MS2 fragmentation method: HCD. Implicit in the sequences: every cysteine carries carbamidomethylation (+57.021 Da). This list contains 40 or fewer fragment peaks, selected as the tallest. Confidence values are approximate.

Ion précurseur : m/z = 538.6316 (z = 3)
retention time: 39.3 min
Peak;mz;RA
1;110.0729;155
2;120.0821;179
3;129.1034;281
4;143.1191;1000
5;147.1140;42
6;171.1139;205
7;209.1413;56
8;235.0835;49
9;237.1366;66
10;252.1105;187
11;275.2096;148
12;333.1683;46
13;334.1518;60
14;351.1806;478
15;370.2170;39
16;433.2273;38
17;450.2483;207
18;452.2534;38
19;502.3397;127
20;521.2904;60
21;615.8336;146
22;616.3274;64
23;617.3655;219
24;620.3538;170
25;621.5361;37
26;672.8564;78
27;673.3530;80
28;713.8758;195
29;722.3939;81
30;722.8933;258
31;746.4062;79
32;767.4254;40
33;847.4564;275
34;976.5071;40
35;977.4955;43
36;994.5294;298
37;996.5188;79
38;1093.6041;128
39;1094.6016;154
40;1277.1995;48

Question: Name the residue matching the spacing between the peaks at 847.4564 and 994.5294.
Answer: Taking the difference yields 147.0730, in agreement with phenylalanine (F), residue mass 147.0684.

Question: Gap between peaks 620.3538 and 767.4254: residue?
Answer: Taking the difference yields 147.0716, in agreement with phenylalanine (F), residue mass 147.0684.

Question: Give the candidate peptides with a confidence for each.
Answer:
1. GLVNHVFTEDNLKK (99%)

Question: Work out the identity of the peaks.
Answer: y1 (147.1140); y2 (275.2096); y4 (502.3397); y5 (617.3655); y6 (746.4062); y7 (847.4564); y8 (994.5294); y9 (1093.6041); y10^2 (615.8336); y11^2 (672.8564); y12^2 (722.3939); b2 (171.1139); b5 (521.2904); b6 (620.3538); b7 (767.4254); y1-H2O (129.1034); y8-H2O (976.5071); y8-NH3 (977.4955); y12-NH3^2 (713.8758); a2 (143.1191); int(HV-CO) (209.1413); int(HV) (237.1366); int(NH) (252.1105); int(VNH) (351.1806); int(VNHV) (450.2483); imm(H) (110.0729); imm(F) (120.0821); y11^2 M+1 (673.3530); y9 M+1 (1094.6016)

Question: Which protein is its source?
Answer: Amidophosphoribosyltransferase (PPAT, Q06203), residues 68 to 81.

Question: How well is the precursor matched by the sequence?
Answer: Calculated m/z 538.6264 implies an error of +9.7 ppm.